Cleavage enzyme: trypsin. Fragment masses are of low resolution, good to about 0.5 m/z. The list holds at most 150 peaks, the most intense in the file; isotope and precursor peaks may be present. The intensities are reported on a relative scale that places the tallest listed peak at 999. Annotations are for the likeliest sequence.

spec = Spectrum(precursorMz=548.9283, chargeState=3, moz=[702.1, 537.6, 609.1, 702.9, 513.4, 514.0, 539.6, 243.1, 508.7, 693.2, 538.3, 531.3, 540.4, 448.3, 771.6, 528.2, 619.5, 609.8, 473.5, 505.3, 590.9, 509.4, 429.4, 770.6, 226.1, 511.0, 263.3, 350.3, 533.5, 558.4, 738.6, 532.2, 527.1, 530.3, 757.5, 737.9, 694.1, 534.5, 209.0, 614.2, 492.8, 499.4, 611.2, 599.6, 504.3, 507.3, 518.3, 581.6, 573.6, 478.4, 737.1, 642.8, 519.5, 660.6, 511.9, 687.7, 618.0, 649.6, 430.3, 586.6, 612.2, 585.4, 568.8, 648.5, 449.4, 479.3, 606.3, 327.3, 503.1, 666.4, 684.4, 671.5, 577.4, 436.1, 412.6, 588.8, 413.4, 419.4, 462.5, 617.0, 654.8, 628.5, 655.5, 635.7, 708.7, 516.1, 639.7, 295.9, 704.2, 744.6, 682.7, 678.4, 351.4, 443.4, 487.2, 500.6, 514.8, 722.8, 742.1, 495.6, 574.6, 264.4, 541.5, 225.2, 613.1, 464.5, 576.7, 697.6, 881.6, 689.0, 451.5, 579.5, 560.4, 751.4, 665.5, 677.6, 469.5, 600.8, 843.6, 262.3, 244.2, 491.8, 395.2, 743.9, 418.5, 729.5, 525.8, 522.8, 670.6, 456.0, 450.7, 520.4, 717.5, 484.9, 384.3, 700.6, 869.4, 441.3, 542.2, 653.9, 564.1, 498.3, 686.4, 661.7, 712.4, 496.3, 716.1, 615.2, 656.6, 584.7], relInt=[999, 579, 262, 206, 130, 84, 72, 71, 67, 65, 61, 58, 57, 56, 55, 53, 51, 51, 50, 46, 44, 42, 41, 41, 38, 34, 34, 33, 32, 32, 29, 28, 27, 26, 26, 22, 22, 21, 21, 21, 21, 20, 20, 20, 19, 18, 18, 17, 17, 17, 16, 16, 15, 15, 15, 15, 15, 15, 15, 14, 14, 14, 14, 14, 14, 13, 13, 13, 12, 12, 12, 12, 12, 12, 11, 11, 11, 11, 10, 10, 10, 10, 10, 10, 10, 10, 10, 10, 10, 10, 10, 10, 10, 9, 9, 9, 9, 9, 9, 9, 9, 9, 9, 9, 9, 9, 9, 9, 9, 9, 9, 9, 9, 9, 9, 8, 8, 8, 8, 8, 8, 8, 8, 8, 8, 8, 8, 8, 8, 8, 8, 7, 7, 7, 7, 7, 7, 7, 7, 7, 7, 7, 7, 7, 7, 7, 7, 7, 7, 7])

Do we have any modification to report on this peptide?
Yes - carbamidomethylation on C8.

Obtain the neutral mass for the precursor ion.
Subtract 1.00728 from the m/z and multiply the result by 3: 1643.763 Da.

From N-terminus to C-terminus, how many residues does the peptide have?
It contains 13 residues.

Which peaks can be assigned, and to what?
y3 +WSR 448.3
y7++ 473.5
y9++ +VA 558.4
y10++ +T 609.1
y11++ +W 702.1
b2 +NQ 243.1
b3 +W 429.4
b8++ 499.4
b2-NH3 226.1
b4-NH3 513.4
b3 isotope 430.3
y3 isotope 449.4

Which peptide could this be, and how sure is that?
NQWTVAHC[Carbamidomethyl]TVWSR
Confidence: very high

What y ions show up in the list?
y3, y7, y9, y10 and y11.